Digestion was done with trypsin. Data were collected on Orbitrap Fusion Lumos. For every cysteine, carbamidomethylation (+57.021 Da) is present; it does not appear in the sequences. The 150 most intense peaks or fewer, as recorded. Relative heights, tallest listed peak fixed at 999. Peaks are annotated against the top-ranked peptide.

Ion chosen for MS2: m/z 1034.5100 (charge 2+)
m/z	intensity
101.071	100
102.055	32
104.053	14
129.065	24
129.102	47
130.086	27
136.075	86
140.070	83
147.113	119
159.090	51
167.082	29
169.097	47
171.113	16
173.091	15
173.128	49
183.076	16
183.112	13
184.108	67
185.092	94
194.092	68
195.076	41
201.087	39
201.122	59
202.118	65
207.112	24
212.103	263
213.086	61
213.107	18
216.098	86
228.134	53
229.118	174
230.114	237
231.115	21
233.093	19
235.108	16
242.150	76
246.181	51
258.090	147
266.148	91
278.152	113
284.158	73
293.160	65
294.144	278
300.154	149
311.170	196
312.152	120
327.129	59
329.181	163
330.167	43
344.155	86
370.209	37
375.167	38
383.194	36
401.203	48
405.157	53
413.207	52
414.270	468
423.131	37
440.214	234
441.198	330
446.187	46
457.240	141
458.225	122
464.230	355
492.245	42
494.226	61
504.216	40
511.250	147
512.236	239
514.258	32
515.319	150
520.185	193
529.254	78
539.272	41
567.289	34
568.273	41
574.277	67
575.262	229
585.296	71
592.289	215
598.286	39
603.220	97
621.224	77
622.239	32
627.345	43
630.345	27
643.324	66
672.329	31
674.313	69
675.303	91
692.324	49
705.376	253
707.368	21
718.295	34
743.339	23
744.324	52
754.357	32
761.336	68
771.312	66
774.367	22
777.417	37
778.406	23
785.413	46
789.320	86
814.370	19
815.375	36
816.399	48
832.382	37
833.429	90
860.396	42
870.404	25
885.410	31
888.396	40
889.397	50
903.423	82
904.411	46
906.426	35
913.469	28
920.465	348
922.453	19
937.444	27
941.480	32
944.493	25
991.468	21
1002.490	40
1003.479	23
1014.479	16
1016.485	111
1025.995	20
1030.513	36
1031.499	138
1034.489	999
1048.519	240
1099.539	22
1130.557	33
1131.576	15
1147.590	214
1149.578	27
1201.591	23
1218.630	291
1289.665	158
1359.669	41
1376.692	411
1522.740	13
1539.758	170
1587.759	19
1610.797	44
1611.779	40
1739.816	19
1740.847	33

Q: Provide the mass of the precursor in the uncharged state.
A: 2067.005 Da; that is (m/z − 1.00728) times 2.

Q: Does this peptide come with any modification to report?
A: No modifications to list.

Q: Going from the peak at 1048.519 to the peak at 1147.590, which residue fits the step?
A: That is a gap of 99.071, so it matches valine (V) (residue mass 99.068).

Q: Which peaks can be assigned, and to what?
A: 147.113: y1 +K | 278.152: y2 +M | 464.230: y3 +W | 592.289: y4 +Q | 705.376: y5 +L | 833.429: y6 +Q | 920.465: y7 +S | 1048.519: y8 +Q | 1147.590: y9 +V | 1218.630: y10 +A | 1289.665: y11 +A | 1376.692: y12 +S | 1539.758: y13 +Y | 1610.797: y14 +A | 230.114: b2 +QT | 329.181: b3 +V | 458.225: b4 +E | 529.254: b5 +A | 692.324: b6 +Y | 129.102: y1-H2O | 130.086: y1-NH3 | 574.277: y4-H2O | 575.262: y4-NH3 | 816.399: y6-NH3 | 1030.513: y8-H2O | 1031.499: y8-NH3 | 1201.591: y10-NH3 | 1359.669: y12-NH3 | 1522.740: y13-NH3 | 212.103: b2-H2O | 213.086: b2-NH3 | 311.170: b3-H2O | 312.152: b3-NH3 | 440.214: b4-H2O | 441.198: b4-NH3 | 511.250: b5-H2O | 512.236: b5-NH3 | 674.313: b6-H2O | 675.303: b6-NH3 | 761.336: b7-H2O | 832.382: b8-H2O | 903.423: b9-H2O | 904.411: b9-NH3 | 1002.490: b10-H2O | 1003.479: b10-NH3 | 1130.557: b11-H2O | 1587.759: b15-NH3 | 101.071: a1 | 202.118: a2 | 1025.995: precursor-NH3++ | 171.113: int AV | 173.091: int EA-CO | 173.128: int TV-CO | 183.076: int EA-H2O | 183.112: int TV-H2O | 201.087: int EA | 201.122: int TV | 207.112: int AY-CO | 216.098: int QS | 228.134: int VQ | 229.118: int VE | 235.108: int AY | 242.150: int QL | 300.154: int VEA | 330.167: int TVE | 344.155: int QSQ | 370.209: int QLQ | 401.203: int TVEA | 446.187: int QWM | 457.240: int QSQL | 102.055: immonium E | 104.053: immonium M | 136.075: immonium Y | 159.090: immonium W | 213.107: b2-H2O isotope | 231.115: b2 isotope

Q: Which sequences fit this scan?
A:
  QTVEAYSAAVQSQLQWMK | 0.99

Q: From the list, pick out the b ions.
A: b2, b3, b4, b5 and b6.

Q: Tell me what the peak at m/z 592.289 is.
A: m/z 592.289, ion y4, the last 4 residues (QWMK), charge 1+.

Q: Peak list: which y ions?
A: y1, y2, y3, y4, y5, y6, y7, y8, y9, y10, y11, y12, y13 and y14.

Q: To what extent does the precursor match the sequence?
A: With a calculated m/z of 1034.5120, the error comes to -2.0 ppm.